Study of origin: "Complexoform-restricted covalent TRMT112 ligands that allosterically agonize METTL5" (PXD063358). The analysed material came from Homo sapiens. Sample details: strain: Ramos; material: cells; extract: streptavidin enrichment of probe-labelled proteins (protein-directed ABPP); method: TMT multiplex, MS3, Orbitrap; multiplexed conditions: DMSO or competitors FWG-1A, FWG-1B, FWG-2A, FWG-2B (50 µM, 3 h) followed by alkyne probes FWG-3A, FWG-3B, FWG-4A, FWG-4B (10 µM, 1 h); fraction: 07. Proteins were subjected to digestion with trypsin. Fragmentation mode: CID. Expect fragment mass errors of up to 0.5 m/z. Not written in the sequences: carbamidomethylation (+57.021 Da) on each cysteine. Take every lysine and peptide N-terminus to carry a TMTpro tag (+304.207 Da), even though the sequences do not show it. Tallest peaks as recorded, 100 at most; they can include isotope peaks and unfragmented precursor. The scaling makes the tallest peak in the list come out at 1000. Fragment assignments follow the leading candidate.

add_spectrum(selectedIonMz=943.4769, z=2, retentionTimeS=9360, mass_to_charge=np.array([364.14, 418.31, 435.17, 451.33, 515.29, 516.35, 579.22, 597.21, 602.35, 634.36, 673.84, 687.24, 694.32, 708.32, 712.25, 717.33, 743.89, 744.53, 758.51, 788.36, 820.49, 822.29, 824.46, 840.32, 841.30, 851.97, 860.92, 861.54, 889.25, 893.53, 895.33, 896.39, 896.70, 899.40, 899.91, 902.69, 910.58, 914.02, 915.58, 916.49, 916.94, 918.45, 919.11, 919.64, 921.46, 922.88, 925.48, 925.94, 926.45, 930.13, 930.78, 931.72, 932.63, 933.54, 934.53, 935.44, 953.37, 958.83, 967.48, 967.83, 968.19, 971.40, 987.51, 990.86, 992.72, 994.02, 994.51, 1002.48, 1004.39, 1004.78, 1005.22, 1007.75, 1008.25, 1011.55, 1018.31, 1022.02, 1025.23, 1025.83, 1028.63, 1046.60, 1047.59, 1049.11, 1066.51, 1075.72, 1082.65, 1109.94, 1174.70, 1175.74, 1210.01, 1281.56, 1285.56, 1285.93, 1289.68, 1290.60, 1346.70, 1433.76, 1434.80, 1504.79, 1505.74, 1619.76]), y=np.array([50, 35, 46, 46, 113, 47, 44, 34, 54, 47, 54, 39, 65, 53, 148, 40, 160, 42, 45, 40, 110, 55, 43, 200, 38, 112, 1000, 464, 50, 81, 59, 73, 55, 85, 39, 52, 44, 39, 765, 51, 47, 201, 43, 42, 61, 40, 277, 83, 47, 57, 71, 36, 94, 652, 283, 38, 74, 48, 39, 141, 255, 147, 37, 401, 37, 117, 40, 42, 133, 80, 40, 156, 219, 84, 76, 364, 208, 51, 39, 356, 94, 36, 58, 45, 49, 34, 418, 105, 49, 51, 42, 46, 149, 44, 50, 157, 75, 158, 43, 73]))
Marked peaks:
597.21	y6
712.25	y7 +D
840.32	y8 +Q
953.37	y9 +L
1066.51	y10 +I
418.31	b1 +L
634.36	b3 +TD
820.49	b4 +W
933.54	b5 +I
1046.60	b6 +L
1174.70	b7 +Q
1289.68	b8 +D
1346.70	b9 +G
1433.76	b10 +S
1504.79	b11 +A
1619.76	b12 +D
364.14	y3-H2O
435.17	y4-H2O
579.22	y6-H2O
694.32	y7-H2O
822.29	y8-H2O
915.58	b5-H2O
1028.63	b6-H2O
841.30	y8 isotope
1047.59	b6 isotope
1175.74	b7 isotope
1290.60	b8 isotope
1434.80	b10 isotope
1505.74	b11 isotope
Leading candidate: LTDWILQDGSADTF
Estimated probability: 0.99
Could also be: none close
Chemical formula: C79[13C]7H129N17[15N]2O28
Monoisotopic mass: 1884.9430 Da
Intensity explained: 36%
Cleavages seen: 11 of 13
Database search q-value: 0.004
Protein match: Antigen peptide transporter 1 (TAP1, Q03518)
Residues: 211-224
Organism: Homo sapiens
Measured neutral mass: 1884.939 Da
Termini: one end was not made by the enzyme
Stretches of unproven order: T2-D3, T13-F14